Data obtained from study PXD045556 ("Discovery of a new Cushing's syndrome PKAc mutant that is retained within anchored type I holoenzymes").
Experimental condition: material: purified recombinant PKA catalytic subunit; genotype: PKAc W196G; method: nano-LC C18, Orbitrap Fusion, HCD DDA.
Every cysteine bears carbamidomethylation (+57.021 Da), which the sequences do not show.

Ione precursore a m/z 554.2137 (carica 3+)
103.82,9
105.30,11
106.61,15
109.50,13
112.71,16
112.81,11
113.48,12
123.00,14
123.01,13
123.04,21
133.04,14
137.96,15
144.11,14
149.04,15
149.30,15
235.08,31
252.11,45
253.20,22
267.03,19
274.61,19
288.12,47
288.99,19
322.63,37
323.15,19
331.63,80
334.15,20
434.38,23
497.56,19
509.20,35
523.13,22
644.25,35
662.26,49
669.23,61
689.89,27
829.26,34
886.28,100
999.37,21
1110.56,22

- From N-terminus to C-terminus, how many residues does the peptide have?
  Peptide length = 14 residues.

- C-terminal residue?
  Lysine (K).

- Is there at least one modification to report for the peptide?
  Negative.

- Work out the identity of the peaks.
  509.20 (y4); 669.23 (y5); 829.26 (y6); 886.28 (y7); 999.37 (y8); 252.11 (b2); 323.15 (b3); 288.12 (b5(2+)); 662.26 (b6); 331.63 (b6(2+)); 235.08 (b2-17); 644.25 (b6-18); 322.63 (b6-18(2+)); 523.13 (int CCSD); 133.04 (immonium C(cam))

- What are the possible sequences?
  1. NHAHDSIGCCCSDK, confident, 99%